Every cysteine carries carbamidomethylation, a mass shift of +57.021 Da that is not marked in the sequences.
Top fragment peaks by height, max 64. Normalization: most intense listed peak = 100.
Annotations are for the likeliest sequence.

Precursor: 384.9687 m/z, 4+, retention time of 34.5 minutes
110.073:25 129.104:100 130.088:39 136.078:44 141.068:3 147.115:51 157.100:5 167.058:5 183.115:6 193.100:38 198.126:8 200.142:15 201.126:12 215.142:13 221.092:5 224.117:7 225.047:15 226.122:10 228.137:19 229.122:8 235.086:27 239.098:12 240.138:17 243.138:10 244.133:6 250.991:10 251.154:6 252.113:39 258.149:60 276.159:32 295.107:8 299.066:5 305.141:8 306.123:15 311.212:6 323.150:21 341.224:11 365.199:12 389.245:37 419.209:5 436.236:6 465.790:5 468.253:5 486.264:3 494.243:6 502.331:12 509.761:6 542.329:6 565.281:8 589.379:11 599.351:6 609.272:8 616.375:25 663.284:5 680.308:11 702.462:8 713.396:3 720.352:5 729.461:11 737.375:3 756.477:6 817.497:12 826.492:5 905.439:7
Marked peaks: 147.115: y1 | 276.159: y2 | 389.245: y3 | 502.331: y4 | 616.375: y5 | 729.461: y6 | 323.150: b3 | 436.236: b4 | 565.281: b5 | 680.308: b6 | 129.104: y1-H2O | 130.088: y1-NH3 | 258.149: y2-H2O | 599.351: y5-NH3 | 305.141: b3-H2O | 306.123: b3-NH3 | 419.209: b4-NH3 | 663.284: b6-NH3 | 509.761: b9-NH3^2 | 200.142: internal-IN-CO | 215.142: internal-LE-CO | 224.117: internal-NH-CO | 228.137: internal-IN | 243.138: internal-LE | 244.133: internal-DK | 251.154: internal-HL | 252.113: internal-NH | 341.224: internal-INI | 365.199: internal-NHL | 486.264: internal-LEDK | 494.243: internal-NHLE | 110.073: imm. H
Call: ANHLEDKINIIEK - 99%
Theoretical neutral mass: 1535.8308 Da
Precursor error: +9.7 ppm
Backbone bonds with an ion: 10 of 12
Species: Homo sapiens
Neutral mass: 1535.846 Da

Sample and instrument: Sample species: Homo sapiens. For digestion, trypsin was used. Fragmentation | HCD.